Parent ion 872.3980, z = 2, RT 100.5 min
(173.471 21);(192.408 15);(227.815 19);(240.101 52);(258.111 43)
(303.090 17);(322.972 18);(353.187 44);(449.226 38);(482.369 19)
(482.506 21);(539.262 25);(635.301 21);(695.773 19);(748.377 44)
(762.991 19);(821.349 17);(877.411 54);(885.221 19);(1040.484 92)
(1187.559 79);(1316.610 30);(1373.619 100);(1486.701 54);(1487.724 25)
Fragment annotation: {"y3 +C[+58.0055]LR": 449.23, "y6 +ALD": 748.38, "y7 +E": 877.41, "y8 +Y": 1040.48, "y9 +F": 1187.56, "y10 +E": 1316.61, "y11 +G": 1373.62, "y12 +L": 1486.70, "b2 +EQ": 258.11, "b2-H2O": 240.10, "b3-H2O": 353.19, "b5-H2O": 539.26}
Match: EQLGEFYEALDC[+58.0055]LR (prob. 99%)
Mods: carboxymethylation on C12 | Precursor error: -0.4 ppm | Intensity explained: 72% | Precursor neutral mass: 1742.781 Da

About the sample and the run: Digestion enzyme: trypsin. The spectra were recorded on Orbitrap Fusion.